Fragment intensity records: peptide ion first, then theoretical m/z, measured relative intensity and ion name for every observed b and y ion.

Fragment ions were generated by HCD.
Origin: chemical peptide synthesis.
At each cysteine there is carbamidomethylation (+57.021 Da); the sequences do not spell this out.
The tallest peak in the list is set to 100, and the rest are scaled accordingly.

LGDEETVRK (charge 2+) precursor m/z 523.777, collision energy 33
147.113 10 y1
171.113 17 b2
286.140 24 b3
303.214 10 y2
381.211 9 y6(2+)
402.282 8 y3
415.182 4 b4
438.725 28 y7(2+)
467.235 52 y8(2+)
503.330 32 y4
632.373 40 y5
761.415 33 y6
876.442 42 y7
900.442 6 b8
933.464 100 y8

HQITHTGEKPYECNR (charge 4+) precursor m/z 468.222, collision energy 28
175.119 2 y1
266.125 8 b2
309.161 16 b5(2+)
359.685 6 b6(2+)
377.196 2 b10(3+)
379.209 4 b3
419.679 11 y6(2+)
431.551 3 b11(3+)
449.193 12 y3
452.717 8 b8(2+)
464.210 100 y11(3+)
480.257 10 b4
483.727 3 y7(2+)
497.893 2 y12(3+)
516.765 3 b9(2+)
548.248 2 y8(2+)
565.291 2 b10(2+)
576.759 17 y9(2+)
578.235 16 y4
617.315 3 b5
627.283 38 y10(2+)
695.812 6 y11(2+)
741.298 7 y5
746.336 3 y12(2+)
838.351 26 y6

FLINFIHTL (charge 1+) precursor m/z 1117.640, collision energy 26
261.160 5 b2
370.208 100 y3
374.244 5 b3
483.293 21 y4
488.287 13 b4
630.361 16 y5
635.355 55 b5
744.404 24 y6
748.439 29 b6
857.488 43 y7
885.498 93 b7
986.546 94 b8

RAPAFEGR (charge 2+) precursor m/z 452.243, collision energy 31
175.119 29 y1
228.146 15 b2
232.140 100 y2
338.674 21 y6(2+)
361.183 2 y3
374.193 3 y7(2+)
396.235 16 b4
508.251 6 y4
543.304 27 b5
579.289 9 y5
672.346 67 b6
676.341 66 y6
729.368 18 b7
747.378 47 y7

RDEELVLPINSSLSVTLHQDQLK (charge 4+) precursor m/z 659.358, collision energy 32
147.113 10 y1
260.197 4 y2
272.135 1 b2
322.156 2 b5(2+)
371.690 5 b6(2+)
384.704 4 y6(2+)
388.255 4 y3
401.178 3 b3
428.232 3 b7(2+)
441.246 3 y7(2+)
476.759 1 b8(2+)
491.769 3 y8(2+)
503.282 7 y4
530.221 17 b4
541.304 2 y9(2+)
584.820 5 y10(2+)
593.992 21 y16(3+)
631.341 12 y5
631.686 4 y17(3+)
641.362 6 y11(2+)
643.305 53 b5
677.354 1 b12(2+)
684.878 6 y12(2+)
728.394 8 y13(2+)
742.373 100 b6
768.400 19 y6
777.412 7 b14(2+)
785.415 33 y14(2+)
841.957 9 y15(2+)
855.457 51 b7
881.484 13 y7
890.484 36 y16(2+)
947.026 4 y17(2+)
952.510 1 b8
982.532 18 y8
1065.594 1 b9
1081.600 5 y9
1168.632 13 y10
1281.716 4 y11
1368.748 2 y12
1455.780 2 y13
1569.823 2 y14

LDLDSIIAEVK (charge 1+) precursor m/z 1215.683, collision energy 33
229.118 17 b2
246.181 16 y2
446.261 83 y4
457.229 29 b4
544.261 87 b5
559.345 90 y5
657.345 100 b6
759.461 39 y7
770.429 35 b7
841.467 30 b8
970.509 47 b9
987.572 32 y9

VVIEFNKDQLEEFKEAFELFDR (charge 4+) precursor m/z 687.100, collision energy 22
199.144 32 b2
275.653 1 y4(2+)
312.228 4 b3
437.214 8 y3
441.271 3 b4
537.285 3 b9(2+)
550.298 5 y4
593.827 3 b10(2+)
651.330 4 y10(2+)
658.348 1 b11(2+)
679.341 4 y5
715.851 4 y11(2+)
720.020 5 y17(3+)
732.700 3 b18(3+)
769.043 18 y18(3+)
770.395 3 b19(3+)
780.372 9 y12(2+)
812.057 28 y19(3+)
826.409 1 y6
836.914 4 y13(2+)
849.752 100 y20(3+)
882.774 5 y21(3+)
960.491 3 b16(2+)
1073.563 1 b9
1098.547 3 b18(2+)

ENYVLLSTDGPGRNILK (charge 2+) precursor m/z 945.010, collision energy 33
147.113 10 y1
244.093 50 b2
260.197 11 y2
373.281 2 y3
407.156 79 b3
427.764 2 y8(2+)
487.324 3 y4
506.225 37 b4
579.317 5 y11(2+)
619.309 21 b5
635.859 4 y12(2+)
643.425 2 y5
692.401 12 y13(2+)
732.393 8 b6
741.936 6 y14(2+)
758.873 2 b14(2+)
797.499 8 y7
815.415 2 b15(2+)
819.425 2 b7
823.467 8 y15(2+)
854.521 100 y8
880.489 3 y16(2+)
969.548 13 y9
1035.499 2 b9
1070.595 21 y10
1157.627 63 y11
1270.711 49 y12
1383.795 43 y13
1402.696 2 b13
1482.864 9 y14
1516.739 3 b14
1629.823 3 b15
1645.927 2 y15
1742.907 3 b16